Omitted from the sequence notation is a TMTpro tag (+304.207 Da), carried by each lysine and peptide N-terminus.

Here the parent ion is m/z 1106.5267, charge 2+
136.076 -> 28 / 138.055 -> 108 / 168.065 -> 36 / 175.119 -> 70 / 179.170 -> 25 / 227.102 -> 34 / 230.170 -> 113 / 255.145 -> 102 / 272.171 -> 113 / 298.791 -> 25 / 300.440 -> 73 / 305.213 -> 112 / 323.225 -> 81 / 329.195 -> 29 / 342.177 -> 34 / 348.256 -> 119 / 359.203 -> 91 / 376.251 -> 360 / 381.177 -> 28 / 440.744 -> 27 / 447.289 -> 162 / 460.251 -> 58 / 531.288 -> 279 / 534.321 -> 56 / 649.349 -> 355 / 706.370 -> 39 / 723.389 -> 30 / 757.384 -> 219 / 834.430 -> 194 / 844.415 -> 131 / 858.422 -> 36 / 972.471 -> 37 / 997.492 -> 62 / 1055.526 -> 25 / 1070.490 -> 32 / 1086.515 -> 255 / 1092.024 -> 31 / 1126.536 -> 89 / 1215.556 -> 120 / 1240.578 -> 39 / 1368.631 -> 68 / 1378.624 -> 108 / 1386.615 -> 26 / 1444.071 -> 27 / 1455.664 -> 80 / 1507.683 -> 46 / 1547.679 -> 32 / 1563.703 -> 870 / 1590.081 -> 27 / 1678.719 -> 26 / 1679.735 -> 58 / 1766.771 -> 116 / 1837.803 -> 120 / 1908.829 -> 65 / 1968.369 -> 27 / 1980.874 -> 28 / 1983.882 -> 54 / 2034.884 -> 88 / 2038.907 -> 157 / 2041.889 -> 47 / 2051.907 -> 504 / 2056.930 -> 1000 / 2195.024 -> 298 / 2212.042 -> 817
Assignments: 175.119 y1+; 272.171 y2+; 359.203 y3+; 460.251 y4+; 531.288 y5+; 757.384 y7+; 844.415 y8+; 972.471 y9+; 1086.515 y10+; 1215.556 y11+; 1378.624 y12+; 1563.703 y14+; 1678.719 y15+; 376.251 b1+; 447.289 b2+; 534.321 b3+; 649.349 b4+; 706.370 b5+; 834.430 b6+; 997.492 b7+; 1126.536 b8+; 1240.578 b9+; 1368.631 b10+; 1455.664 b11+; 255.145 y2-NH3+; 342.177 y3-NH3+; 348.256 a1+; 2212.042 prec+; 227.102 internal PE; 136.076 Imm-Y; 305.213 whole tag
Proposed sequence: AASDGQYENQSPEATSPR 0.99
Molecular formula: C85[13C]7H143N25[15N]2O36; Monoisotopic mass: 2211.0365 Da; Error: +1.1 ppm; Matched intensity: 60%; Bond coverage: 16 of 17; Source protein: Tensin-1 (TNS1, Q9HBL0); Protein positions: 1022-1039; Organism: Homo sapiens; Neutral mass: 2211.039 Da; Order not fixed by the main ion series: P12-E13

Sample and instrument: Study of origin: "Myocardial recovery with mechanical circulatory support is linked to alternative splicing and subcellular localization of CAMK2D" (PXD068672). Sample species: Homo sapiens. Sample details: material: left ventricular myocardium. Proteins were proteolysed with trypsin. These spectra were measured on Q Exactive HF-X. Fragment peaks have been charge-reduced to 1+ wherever their charge could be determined.